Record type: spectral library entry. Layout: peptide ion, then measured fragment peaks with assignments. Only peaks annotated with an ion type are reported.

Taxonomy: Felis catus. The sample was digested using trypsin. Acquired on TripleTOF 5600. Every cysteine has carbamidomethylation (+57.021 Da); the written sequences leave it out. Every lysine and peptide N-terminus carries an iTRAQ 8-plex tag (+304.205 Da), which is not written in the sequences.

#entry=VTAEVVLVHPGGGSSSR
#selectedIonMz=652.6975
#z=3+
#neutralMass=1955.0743
Ion m/z	Rel. Int.	ion
110.072	493	immonium H
404.277	236	b1
576.364	181	b3
607.285	311	y7
704.339	1000	y8
705.411	874	b4
804.448	318	b14 2+
804.477	628	b5
841.401	408	y9
903.558	410	b6
1016.615	211	b7
//
Chance of being right: 99%

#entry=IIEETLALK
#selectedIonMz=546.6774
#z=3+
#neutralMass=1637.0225
Ion m/z	Rel. Int.	ion
187.143	58	int. TL-CO
215.141	54	int. TL
243.134	55	int. IE
305.212	251	whole tag
390.297	135	a1
418.294	1000	b1
451.315	579	y1
531.380	523	b2
564.400	409	y2
635.434	246	y3
660.425	419	b3
789.467	483	b4
872.502	435	b5-H2O
890.516	224	b5
//
Chance of being right: 99%

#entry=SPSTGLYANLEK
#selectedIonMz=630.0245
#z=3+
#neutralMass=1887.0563
Ion m/z	Rel. Int.	ion
136.076	1000	immonium Y
305.211	181	whole tag
392.241	819	b1
451.318	597	y1
562.350	146	y2-H2O
580.356	408	y2
677.383	96	b4
693.457	106	y3
716.386	227	b5-H2O
734.391	938	b5
807.487	102	y4
819.489	199	a6
847.472	634	b6
1195.624	91	b9
//
Chance of being right: 99%